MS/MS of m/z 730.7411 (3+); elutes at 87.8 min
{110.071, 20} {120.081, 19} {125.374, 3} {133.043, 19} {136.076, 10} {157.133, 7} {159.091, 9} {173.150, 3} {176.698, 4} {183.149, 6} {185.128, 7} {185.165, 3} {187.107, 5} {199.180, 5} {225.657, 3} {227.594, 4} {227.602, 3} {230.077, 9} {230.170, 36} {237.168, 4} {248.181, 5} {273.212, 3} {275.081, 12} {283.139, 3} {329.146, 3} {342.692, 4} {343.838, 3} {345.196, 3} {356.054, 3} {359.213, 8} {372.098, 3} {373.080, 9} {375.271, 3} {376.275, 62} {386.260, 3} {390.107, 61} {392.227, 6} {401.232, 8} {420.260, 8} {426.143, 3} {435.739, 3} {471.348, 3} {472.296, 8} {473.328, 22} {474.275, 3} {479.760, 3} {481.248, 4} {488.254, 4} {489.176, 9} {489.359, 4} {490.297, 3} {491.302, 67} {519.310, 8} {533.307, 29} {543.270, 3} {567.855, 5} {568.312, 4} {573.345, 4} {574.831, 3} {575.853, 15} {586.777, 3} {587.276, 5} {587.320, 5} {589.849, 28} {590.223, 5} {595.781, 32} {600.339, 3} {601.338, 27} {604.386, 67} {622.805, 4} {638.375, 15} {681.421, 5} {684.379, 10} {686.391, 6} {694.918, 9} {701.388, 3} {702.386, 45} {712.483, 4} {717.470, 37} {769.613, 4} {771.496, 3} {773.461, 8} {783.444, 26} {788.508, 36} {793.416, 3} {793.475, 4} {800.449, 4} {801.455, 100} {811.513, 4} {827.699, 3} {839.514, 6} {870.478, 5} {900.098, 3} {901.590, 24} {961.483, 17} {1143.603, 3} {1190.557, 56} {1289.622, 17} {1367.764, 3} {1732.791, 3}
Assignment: [+229.1629]-ELETVC[+57.0215]NDVLALLDK[+229.1629] 99%
Mods: a TMT 6/10/11-plex tag on the N-terminus, carbamidomethylation on C6 and a TMT 6/10/11-plex tag on K15
Molecular formula: C90[13C]8H166N20[15N]2O31S
Error: -0.2 ppm
Bonds covered: 13 of 14
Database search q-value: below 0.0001
From protein: 14-3-3 protein eta (Ywhah, P68510)
Organism: Mus musculus
Neutral mass: 2189.201 Da
Annotation: 133.043 = Imm-C(cam), 157.133 = internal-LA-CO, 185.128 = internal-LA, 230.077 = internal-ND, 230.170 = intact tag, 275.081 = internal-C[+57.0215]N, 329.146 = internal-NDV, 359.213 = b(1), 376.275 = y(1), 390.107 = internal-C[+57.0215]ND, 472.296 = b(2), 474.275 = y(2)-NH3, 489.176 = internal-VC[+57.0215]ND, 491.302 = y(2), 573.345 = a(3), 601.338 = b(3), 604.386 = y(3), 684.379 = b(4)-H2O, 702.386 = b(4), 717.470 = y(4), 773.461 = a(5), 783.444 = b(5)-H2O, 788.508 = y(5), 801.455 = b(5), 901.590 = y(6), 961.483 = b(6), 1190.557 = b(8), 1289.622 = b(9)

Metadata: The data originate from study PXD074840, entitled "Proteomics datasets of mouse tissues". Species sampled: Mus musculus. Sample details: strain: C57BL/6N; sex: male and female mixed in TMT set. Peptides were generated by digestion with trypsin. Instrument and fragmentation method: Orbitrap Exploris 240, HCD.